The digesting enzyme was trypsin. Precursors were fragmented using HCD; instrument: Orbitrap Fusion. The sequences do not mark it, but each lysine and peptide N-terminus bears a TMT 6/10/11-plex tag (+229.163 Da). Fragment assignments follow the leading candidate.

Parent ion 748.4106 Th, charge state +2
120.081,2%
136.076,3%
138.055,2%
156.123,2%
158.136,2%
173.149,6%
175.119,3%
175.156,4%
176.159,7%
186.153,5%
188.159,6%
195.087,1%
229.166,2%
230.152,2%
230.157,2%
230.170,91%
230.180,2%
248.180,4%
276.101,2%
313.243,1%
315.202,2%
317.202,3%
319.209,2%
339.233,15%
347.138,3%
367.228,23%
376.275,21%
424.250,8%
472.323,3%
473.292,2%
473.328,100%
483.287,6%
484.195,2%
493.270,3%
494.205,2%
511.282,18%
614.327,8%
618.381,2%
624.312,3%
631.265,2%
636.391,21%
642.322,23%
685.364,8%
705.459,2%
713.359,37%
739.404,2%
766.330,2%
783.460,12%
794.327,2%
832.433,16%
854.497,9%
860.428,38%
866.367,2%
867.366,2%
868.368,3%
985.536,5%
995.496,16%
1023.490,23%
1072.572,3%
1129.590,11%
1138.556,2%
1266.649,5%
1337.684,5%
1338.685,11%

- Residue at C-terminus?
  That is lysine (K).

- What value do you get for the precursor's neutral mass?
  The calculation (m/z − 1.00728) × 2 returns 1494.807 Da.

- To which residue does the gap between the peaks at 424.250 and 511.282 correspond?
  Measured gap 87.032 versus residue mass 87.032: a match to serine (S).

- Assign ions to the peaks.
  y1 at 376.275 | y2 at 473.328 | y3 at 636.391 | y4 at 783.460 | y5 at 854.497 | y6 at 985.536 | y6++ at 493.270 | y7 at 1072.572 | y8 at 1129.590 | b1 at 367.228 | b2 at 424.250 | b3 at 511.282 | b4 at 642.322 | b5 at 713.359 | b6 at 860.428 | b7 at 1023.490 | y3-H2O at 618.381 | b4-H2O at 624.312 | a1 at 339.233 | a3 at 483.287 | a4 at 614.327 | a5 at 685.364 | a6 at 832.433 | a7 at 995.496 | precursor-H2O++ at 739.404 | internal GSM at 276.101 | internal GSMA at 347.138 | F immonium at 120.081 | Y immonium at 136.076 | intact tag at 230.170

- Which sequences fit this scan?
  HGSMAFYPK (99%)

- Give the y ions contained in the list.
  y1, y2, y3, y4, y5, y6, y7 and y8.

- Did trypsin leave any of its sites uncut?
  The peptide contains none.